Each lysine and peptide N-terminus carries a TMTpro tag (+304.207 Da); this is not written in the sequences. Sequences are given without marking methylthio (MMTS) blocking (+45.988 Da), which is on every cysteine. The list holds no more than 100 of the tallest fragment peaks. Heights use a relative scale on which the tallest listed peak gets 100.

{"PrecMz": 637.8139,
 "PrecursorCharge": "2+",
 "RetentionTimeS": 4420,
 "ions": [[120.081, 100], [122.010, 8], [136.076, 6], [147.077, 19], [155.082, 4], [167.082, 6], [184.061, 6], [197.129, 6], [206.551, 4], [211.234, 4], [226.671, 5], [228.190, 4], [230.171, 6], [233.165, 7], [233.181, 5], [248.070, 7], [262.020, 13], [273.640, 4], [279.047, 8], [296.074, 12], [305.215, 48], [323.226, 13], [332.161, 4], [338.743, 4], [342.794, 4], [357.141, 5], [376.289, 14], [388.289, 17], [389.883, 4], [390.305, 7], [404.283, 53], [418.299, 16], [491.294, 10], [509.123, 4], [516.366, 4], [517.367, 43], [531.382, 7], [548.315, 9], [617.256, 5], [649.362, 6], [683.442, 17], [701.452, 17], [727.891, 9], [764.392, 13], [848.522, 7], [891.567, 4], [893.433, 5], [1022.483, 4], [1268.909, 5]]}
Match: VIPSFMCQ, 99%
PTMs: only the fixed ones
Chemical formula: C50[13C]7H92N10[15N]2O14S3
Theoretical neutral mass: 1273.6194 Da
Cleavages seen: 6 of 7
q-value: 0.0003
From protein: Peptidyl-prolyl cis-trans isomerase F, mitochondrial (PPIF, P30405)
Location: 98-105
Neutral mass: 1273.613 Da
Order not fixed by the main ion series: P3-S4
Ion assignments:
mz,ion
147.077,y1
296.074,y2
404.283,b1
517.367,b2
701.452,b4
848.522,b5
279.047,y2-17
683.442,b4-18
376.289,a1
332.161,internal PSF
120.081,imm(F)
305.215,whole tag

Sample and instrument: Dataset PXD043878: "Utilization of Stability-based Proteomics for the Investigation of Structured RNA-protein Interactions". Sample source (organism): Homo sapiens. Sample conditions: strain: LNCaP; material: nuclear lysate. Enzymatic digestion was performed using trypsin. For these measurements the instrument was Orbitrap Exploris 480 and fragmentation was done by HCD.